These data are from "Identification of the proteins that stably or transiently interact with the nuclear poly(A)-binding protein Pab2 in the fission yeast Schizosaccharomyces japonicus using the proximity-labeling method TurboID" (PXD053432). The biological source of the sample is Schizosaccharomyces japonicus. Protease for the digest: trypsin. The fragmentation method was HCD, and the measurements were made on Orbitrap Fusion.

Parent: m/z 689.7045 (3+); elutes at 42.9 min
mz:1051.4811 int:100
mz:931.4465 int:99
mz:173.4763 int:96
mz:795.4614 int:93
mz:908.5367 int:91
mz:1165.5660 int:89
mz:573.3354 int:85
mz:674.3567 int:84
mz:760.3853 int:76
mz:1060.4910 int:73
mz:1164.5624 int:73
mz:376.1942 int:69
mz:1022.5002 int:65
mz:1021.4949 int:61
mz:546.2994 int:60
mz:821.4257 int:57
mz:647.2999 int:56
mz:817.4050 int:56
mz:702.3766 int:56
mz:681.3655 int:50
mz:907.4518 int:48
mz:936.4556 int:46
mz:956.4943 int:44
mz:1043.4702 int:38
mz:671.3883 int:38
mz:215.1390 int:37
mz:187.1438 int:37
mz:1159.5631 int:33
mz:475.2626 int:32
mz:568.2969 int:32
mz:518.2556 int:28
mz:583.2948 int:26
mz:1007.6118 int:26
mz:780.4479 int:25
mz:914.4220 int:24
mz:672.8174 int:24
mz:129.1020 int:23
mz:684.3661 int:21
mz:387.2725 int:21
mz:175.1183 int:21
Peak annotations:
175.1183,y1 +R
387.2725,y3 +IV
573.3354,y5 +GE
702.3766,y6 +E
817.4050,y7 +D
931.4465,y8 +N
1060.4910,y9 +E
1159.5631,y10 +V
795.4614,b7
908.5367,b8 +I
1007.6118,b9 +V
684.3661,y6-H2O
914.4220,y8-NH3
1043.4702,y9-NH3
674.3567,b12-H2O²⁺
568.2969,int. PEEVL
Rank 1: VKPEEVLIVENDEGEIVR
How sure: 99%
Chemical formula: C90H151N23O32; Calculated mass: 2066.0895 Da; Source protein: Nuclear export receptor Crm1 (crm1, B6K0G5); Location: 426-443; Cleavage: one end was not made by the enzyme